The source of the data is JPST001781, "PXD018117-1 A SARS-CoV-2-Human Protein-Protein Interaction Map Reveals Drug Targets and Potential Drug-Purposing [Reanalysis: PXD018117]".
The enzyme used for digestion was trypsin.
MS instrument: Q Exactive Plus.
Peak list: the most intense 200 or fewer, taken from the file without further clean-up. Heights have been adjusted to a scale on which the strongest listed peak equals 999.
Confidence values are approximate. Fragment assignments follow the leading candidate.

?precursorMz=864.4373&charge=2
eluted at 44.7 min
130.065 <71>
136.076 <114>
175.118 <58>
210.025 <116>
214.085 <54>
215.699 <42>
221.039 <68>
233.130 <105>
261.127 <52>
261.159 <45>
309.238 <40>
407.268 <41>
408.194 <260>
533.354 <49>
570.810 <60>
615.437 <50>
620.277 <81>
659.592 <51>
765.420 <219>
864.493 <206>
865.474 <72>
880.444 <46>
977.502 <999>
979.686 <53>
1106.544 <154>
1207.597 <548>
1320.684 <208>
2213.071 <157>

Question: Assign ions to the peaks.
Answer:
| m/z | ion |
|---|---|
| 175.118 | y1 |
| 765.420 | y7 |
| 880.444 | y8 |
| 977.502 | y9 |
| 1106.544 | y10 |
| 1207.597 | y11 |
| 1320.684 | y12 |
| 261.159 | b2 |
| 408.194 | b3 |
| 233.130 | int M(ox)I-CO |
| 261.127 | int M(ox)I |

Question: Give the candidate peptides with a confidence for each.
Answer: IFM(ox)ITEPDGTFITAR - near certain

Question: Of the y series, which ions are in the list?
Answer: y1, y7, y8, y9, y10, y11 and y12.